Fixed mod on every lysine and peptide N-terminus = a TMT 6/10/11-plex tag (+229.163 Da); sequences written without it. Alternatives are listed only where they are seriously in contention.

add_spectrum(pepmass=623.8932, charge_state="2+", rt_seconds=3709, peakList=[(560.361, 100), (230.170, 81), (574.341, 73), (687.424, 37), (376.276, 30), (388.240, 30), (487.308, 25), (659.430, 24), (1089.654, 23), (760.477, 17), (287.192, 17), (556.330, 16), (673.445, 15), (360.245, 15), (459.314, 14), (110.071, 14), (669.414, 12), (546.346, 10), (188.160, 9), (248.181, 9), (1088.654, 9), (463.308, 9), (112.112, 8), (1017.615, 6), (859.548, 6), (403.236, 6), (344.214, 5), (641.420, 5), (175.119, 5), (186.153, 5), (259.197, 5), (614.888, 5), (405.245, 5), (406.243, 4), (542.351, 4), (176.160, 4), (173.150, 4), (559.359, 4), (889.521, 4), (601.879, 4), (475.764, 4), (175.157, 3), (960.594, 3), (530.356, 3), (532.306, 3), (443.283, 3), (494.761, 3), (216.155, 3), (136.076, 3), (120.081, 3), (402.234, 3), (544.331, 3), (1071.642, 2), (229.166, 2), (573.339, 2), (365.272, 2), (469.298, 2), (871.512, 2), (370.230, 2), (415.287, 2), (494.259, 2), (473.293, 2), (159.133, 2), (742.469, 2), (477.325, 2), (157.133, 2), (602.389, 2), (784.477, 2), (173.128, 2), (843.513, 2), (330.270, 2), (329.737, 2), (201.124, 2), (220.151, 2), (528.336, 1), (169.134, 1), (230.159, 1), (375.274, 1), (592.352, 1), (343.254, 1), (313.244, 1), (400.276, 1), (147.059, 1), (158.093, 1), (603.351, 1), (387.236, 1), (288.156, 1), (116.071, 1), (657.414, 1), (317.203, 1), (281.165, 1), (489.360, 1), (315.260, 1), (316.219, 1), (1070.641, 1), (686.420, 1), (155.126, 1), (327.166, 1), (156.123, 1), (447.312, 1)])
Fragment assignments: {"376.276": "y1 +K", "463.308": "y2 +S", "560.361": "y3 +P", "673.445": "y4 +L", "760.477": "y5 +S", "859.548": "y6 +V", "960.594": "y7 +T", "287.192": "b1 +G", "388.240": "b2 +T", "487.308": "b3 +V", "574.341": "b4 +S", "687.424": "b5 +L", "784.477": "b6 +P", "871.512": "b7 +S", "542.351": "y3-18", "742.469": "y5-18", "370.230": "b2-18", "469.298": "b3-18", "556.330": "b4-18", "669.414": "b5-18", "259.197": "a1", "360.245": "a2", "459.314": "a3", "546.346": "a4", "659.430": "a5", "843.513": "a7", "614.888": "precursor-18(2+)", "173.128": "internal TV-28", "201.124": "internal TV", "288.156": "internal TVS", "230.170": "cleaved tag"}
Possible sequences:
1) GTVSLPSK, probability 99%
Formula: C50[13C]8H101N11[15N]2O16
Theoretical neutral mass: 1245.7698 Da
Mass error: +1.6 ppm
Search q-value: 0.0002
Source protein: Heme A synthase COX15 (COX15, Q7KZN9)
Protein positions: 56-63
Species: Homo sapiens

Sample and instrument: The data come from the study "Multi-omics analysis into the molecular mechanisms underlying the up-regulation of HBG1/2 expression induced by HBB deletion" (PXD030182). This one is from Homo sapiens. The study asks how homozygous knockout of HBB in the human erythroid progenitor cell line HUDEP2 leads to up-regulation of HBG1/2 (fetal globin). Wild-type and HBB-knockout cells (three biological replicates each) were compared by ATAC-seq, RNA-seq, TMT-labelled proteomics and TiO2-enriched phosphoproteomics. The proteins underwent trypsin digestion. Spectra were recorded on LTQ Orbitrap using HCD fragmentation.